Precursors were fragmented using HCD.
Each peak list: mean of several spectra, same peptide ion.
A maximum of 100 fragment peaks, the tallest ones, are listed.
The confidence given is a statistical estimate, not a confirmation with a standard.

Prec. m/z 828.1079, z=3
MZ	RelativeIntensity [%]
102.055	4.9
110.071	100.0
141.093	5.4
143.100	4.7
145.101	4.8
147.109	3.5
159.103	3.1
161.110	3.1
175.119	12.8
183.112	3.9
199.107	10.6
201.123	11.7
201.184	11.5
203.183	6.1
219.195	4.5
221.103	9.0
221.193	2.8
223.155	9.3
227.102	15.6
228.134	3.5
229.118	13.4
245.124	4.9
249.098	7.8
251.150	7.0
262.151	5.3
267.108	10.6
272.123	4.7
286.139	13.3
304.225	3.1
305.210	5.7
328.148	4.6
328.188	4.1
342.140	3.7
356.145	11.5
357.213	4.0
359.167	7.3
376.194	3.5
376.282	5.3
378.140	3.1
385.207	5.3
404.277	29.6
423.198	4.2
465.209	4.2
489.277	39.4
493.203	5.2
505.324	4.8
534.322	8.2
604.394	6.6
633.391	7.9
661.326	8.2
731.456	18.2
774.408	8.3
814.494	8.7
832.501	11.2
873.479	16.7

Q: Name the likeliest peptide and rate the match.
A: [iTRAQ8plex]-VEVVTPEEHLGDVIGDLNSR 0.99

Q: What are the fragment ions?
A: y1 (175.119) | y2 (262.151) | y3 (376.194) | y4 (489.277) | y6 (661.326) | y7 (774.408) | y8 (873.479) | b1 (404.277) | b4 (731.456) | b5 (832.501) | y2-NH3 (245.124) | y3-NH3 (359.167) | b5-H2O (814.494) | a1 (376.282) | a2 (505.324) | a3 (604.394) | internal VT-H2O (183.112) | internal TP (199.107) | internal VT (201.123) | internal HL-CO (223.155) | internal PE (227.102) | internal LN (228.134) | internal EV (229.118) | internal EH-H2O (249.098) | internal HL (251.150) | internal EH (267.108) | internal GDV (272.123) | internal LGD (286.139) | internal TPE (328.148) | internal EVV (328.188) | internal PEE (356.145) | internal LGDV (385.207) | internal HLGD (423.198) | internal PEEH (493.203) | Imm-E (102.055) | Imm-H (110.071) | tag ion (305.210)